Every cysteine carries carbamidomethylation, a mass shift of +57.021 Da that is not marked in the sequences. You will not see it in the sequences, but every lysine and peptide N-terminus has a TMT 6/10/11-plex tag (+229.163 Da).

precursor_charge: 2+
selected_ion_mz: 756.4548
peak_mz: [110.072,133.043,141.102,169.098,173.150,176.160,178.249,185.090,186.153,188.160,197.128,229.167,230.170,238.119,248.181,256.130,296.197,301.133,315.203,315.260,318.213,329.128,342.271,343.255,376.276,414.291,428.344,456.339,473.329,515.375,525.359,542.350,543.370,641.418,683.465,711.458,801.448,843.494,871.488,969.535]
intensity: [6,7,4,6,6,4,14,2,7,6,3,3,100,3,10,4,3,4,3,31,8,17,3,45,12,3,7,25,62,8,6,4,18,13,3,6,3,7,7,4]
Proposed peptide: LLSPACPAPK - confident
Elemental formula: C63[13C]8H120N14[15N]2O17S
Theoretical neutral mass: 1510.8947 Da
Share of listed intensity explained: 82%
Bonds covered: 7 of 9
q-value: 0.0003
Protein match: Serine/threonine-protein phosphatase 6 regulatory subunit 2 (PPP6R2, O75170)
Residues: 875-884
Organism: Homo sapiens
Observed mass: 1510.895 Da
Order taken from the database: P4-A5, P7-A8
Explained peaks:
133.043: Imm-C(cam)
141.102: int PA-CO
169.098: int PA
185.090: int SP
230.170: tag ion
238.119: int SPA-H2O
256.130: int SPA
315.260: a1
329.128: int PAC
343.255: b1
376.276: y1
428.344: a2
456.339: b2
473.329: y2
515.375: a3
525.359: b3-H2O
543.370: b3
641.418: y4
683.465: a5
711.458: b5
801.448: y5
843.494: a6
871.488: b6
969.535: y7

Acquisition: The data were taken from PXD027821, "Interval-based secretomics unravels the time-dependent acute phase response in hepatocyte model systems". The analysed material came from Homo sapiens. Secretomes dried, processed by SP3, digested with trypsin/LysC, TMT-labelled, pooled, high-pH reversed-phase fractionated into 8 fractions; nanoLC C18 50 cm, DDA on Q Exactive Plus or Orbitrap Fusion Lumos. Sample conditions: material: secretome (cell culture supernatant). The enzyme used for digestion was trypsin.